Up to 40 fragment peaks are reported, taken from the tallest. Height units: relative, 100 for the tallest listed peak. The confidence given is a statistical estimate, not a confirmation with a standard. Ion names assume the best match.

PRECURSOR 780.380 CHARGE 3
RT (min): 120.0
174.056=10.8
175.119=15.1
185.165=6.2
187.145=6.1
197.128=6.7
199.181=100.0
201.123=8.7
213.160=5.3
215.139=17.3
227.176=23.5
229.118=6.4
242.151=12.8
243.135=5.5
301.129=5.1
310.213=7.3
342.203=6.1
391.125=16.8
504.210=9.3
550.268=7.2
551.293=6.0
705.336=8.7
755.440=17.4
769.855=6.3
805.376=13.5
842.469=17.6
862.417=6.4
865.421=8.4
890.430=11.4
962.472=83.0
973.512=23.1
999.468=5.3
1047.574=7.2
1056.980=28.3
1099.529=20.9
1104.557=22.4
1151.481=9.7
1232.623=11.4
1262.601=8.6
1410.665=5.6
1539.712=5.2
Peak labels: 175.119: y1, 199.181: a2, 201.123: internal-ID-CO, 227.176: b2, 229.118: internal-ID, 242.151: internal-GLA, 301.129: internal-YH, 342.203: b3, 391.125: internal-DW[Dioxidation]G, 504.210: internal-IDW[Dioxidation]G, 550.268: y9^2, 551.293: y4, 705.336: y11^2, 769.855: y12^2, 805.376: y13^2, 865.421: y7, 890.430: y15^2, 962.472: y8, 999.468: y16^2, 1056.980: y17^2, 1099.529: y9, 1262.601: y10
Putative peptide: LIDW[Dioxidation]GLAEFYHPGQEYNVR - 90%
Elemental formula: C108H151N27O32 | Theoretical neutral mass: 2338.1018 Da | Bonds covered: 12 of 18 | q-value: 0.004 | Neutral mass: 2338.118 Da

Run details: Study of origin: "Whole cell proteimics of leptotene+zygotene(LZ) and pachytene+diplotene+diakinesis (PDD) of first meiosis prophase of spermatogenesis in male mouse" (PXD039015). Organism: Mus musculus. FACS-sorted germ cells lysed in 5% SDS, reduced, alkylated, trypsin digested on S-Trap, StageTip desalted; nanoLC C18 120-min gradient, Q Exactive Plus data-dependent HCD top15, label-free quantification. Cleavage enzyme: trypsin. Fragmentation was carried out by HCD, with Q Exactive Plus as the instrument.